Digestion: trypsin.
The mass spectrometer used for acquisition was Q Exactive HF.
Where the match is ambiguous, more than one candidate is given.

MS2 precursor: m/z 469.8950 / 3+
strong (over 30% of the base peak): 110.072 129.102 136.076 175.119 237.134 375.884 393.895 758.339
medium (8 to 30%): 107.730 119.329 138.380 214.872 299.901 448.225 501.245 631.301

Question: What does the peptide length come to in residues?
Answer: 11 residues long.

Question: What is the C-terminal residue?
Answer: Arginine, R.

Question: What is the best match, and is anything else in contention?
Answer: HVPNTTQEYYR (prob. 98%)

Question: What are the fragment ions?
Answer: 110.072 (imm(H)) | 136.076 (imm(Y)) | 175.119 (y(1)) | 237.134 (b(2)) | 448.225 (b(4)) | 501.245 (y(3)) | 758.339 (y(5))